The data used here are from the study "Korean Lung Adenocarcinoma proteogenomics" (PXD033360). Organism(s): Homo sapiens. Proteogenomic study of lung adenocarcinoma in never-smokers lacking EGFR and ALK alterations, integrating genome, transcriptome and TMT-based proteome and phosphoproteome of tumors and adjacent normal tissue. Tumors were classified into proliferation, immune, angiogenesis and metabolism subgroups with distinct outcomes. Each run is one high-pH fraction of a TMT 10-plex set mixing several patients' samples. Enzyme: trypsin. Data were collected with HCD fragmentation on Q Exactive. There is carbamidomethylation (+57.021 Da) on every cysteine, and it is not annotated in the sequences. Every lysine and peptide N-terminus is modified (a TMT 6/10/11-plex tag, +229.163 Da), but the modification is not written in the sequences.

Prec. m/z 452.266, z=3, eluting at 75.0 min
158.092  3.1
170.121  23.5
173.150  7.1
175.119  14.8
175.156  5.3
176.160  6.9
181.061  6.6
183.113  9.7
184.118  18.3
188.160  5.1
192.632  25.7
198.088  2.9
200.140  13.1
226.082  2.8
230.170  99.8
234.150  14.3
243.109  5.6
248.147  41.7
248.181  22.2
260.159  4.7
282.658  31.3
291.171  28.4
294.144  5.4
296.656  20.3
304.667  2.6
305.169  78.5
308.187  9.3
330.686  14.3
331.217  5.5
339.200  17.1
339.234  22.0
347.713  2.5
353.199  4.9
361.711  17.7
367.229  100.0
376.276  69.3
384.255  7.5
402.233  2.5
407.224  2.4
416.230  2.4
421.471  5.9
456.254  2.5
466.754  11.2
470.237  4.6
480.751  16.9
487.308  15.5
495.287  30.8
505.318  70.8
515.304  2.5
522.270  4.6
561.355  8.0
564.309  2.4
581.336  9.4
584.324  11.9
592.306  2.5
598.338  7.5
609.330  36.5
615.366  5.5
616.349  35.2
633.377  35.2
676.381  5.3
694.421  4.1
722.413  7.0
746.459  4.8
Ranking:
* HQNLQEK - very high
Calculated mass: 1353.7770 Da; Explained intensity: 67%; Bonds covered: 6 of 6; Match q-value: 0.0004; Measured neutral mass: 1353.776 Da
Annotation: 184.118 (b(1)++), 230.170 (intact tag), 243.109 (int. QN), 248.147 (b(2)++), 296.656 (b(3)-NH3++), 305.169 (b(3)++), 308.187 (y(3)-H2O++), 339.234 (a(1)), 353.199 (b(4)-NH3++), 361.711 (b(4)++), 367.229 (b(1)), 376.276 (y(1)), 487.308 (y(2)-H2O), 495.287 (b(2)), 505.318 (y(2)), 581.336 (a(3)), 592.306 (b(3)-NH3), 609.330 (b(3)), 615.366 (y(3)-H2O), 616.349 (y(3)-NH3), 633.377 (y(3)), 694.421 (a(4)), 722.413 (b(4)), 746.459 (y(4))